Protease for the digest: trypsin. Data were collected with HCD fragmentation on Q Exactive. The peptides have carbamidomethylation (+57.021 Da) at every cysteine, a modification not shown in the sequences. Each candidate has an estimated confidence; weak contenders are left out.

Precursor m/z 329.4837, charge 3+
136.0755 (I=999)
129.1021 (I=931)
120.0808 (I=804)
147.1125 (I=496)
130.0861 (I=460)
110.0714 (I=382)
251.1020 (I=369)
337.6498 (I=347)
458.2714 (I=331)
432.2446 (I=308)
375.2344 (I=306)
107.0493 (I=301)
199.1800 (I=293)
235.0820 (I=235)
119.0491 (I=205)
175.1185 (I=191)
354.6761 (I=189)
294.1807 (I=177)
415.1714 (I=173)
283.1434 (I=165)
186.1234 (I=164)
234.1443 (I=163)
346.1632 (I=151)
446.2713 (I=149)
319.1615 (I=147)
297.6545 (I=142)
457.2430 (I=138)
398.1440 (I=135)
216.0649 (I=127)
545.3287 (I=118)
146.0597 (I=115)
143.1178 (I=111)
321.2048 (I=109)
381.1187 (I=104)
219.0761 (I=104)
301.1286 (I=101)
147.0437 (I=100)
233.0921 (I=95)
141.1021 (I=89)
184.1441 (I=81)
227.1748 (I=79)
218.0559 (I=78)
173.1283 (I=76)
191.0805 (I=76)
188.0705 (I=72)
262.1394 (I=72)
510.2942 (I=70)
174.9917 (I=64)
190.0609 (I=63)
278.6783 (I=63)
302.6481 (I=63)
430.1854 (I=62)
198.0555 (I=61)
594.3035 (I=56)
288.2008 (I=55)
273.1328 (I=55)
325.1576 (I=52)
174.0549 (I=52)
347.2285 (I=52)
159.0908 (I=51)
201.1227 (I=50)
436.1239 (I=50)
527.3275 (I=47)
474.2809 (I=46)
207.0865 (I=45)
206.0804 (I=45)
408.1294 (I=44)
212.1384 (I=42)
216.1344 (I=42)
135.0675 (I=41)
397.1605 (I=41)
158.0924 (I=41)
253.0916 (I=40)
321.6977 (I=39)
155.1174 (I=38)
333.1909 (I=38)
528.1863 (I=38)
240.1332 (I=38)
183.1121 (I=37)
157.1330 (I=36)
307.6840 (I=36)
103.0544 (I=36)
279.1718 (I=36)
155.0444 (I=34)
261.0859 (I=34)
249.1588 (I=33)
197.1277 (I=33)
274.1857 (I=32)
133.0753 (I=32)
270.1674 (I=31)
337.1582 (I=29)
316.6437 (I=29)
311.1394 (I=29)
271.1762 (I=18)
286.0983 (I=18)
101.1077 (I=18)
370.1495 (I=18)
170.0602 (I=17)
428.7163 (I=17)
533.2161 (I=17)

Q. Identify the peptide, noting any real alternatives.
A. DYNHYFK
Confidence: almost certain, 98%
Also possible: none close

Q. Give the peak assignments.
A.
mz,ion
101.1077,imm(K)
110.0714,imm(H)
120.0808,imm(F)
129.1021,y1-H2O
130.0861,y1-NH3
136.0755,imm(Y)
147.1125,y1
251.1020,a2
261.0859,b2-H2O
294.1807,y2
297.6545,y4^2+
346.1632,y5-NH3^2+
354.6761,y5^2+
415.1714,YNH internal
457.2430,y3
594.3035,y4

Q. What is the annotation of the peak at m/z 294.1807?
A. What appears at m/z 294.1807 is y2, namely the last 2 residues (FK), charge 1+.